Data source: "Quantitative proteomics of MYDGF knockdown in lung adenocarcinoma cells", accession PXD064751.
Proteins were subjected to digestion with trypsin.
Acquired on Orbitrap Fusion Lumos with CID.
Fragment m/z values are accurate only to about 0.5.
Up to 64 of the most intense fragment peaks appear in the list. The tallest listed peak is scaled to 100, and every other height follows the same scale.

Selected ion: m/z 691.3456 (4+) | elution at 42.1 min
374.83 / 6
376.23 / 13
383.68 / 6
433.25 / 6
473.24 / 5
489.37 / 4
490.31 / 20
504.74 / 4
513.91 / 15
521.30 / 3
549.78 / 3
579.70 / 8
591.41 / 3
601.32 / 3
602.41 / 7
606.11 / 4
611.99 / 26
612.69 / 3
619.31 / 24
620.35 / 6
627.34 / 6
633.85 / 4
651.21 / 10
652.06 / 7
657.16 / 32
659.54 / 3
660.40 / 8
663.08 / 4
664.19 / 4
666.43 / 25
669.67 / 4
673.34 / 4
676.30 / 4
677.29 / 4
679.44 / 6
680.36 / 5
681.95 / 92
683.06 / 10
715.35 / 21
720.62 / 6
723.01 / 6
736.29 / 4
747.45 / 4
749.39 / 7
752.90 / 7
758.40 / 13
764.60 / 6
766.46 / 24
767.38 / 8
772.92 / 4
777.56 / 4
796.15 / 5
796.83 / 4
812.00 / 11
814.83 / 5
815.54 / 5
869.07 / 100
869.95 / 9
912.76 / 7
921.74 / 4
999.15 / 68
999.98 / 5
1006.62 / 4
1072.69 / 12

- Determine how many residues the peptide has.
  Length: 18 residues.

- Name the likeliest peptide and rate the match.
  [TMT6plex]-SGYRIDFYFDENPYFENK[TMT6plex] 99%

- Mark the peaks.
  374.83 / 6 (n/a)
376.23 / 13 (y(1))
383.68 / 6 (n/a)
433.25 / 6 (n/a)
473.24 / 5 (n/a)
489.37 / 4 (n/a)
490.31 / 20 (y(2))
504.74 / 4 (n/a)
513.91 / 15 (y(6) 2+)
521.30 / 3 (n/a)
549.78 / 3 (n/a)
579.70 / 8 (n/a)
591.41 / 3 (n/a)
601.32 / 3 (y(3)-H2O)
602.41 / 7 (n/a)
606.11 / 4 (n/a)
611.99 / 26 (n/a)
612.69 / 3 (n/a)
619.31 / 24 (y(3))
620.35 / 6 (y(3) 13C)
627.34 / 6 (n/a)
633.85 / 4 (n/a)
651.21 / 10 (n/a)
652.06 / 7 (n/a)
657.16 / 32 (n/a)
659.54 / 3 (n/a)
660.40 / 8 (n/a)
663.08 / 4 (n/a)
664.19 / 4 (n/a)
666.43 / 25 (n/a)
669.67 / 4 (n/a)
673.34 / 4 (n/a)
676.30 / 4 (n/a)
677.29 / 4 (n/a)
679.44 / 6 (n/a)
680.36 / 5 (n/a)
681.95 / 92 (n/a)
683.06 / 10 (n/a)
715.35 / 21 (n/a)
720.62 / 6 (n/a)
723.01 / 6 (n/a)
736.29 / 4 (n/a)
747.45 / 4 (b(10) 2+)
749.39 / 7 (n/a)
752.90 / 7 (n/a)
758.40 / 13 (n/a)
764.60 / 6 (n/a)
766.46 / 24 (y(4) or y(10) 2+)
767.38 / 8 (n/a)
772.92 / 4 (n/a)
777.56 / 4 (n/a)
796.15 / 5 (n/a)
796.83 / 4 (n/a)
812.00 / 11 (b(11) 2+)
814.83 / 5 (n/a)
815.54 / 5 (n/a)
869.07 / 100 (b(12) 2+)
869.95 / 9 (n/a)
912.76 / 7 (n/a)
921.74 / 4 (n/a)
999.15 / 68 (b(14) 2+)
999.98 / 5 (n/a)
1006.62 / 4 (n/a)
1072.69 / 12 (b(15) 2+)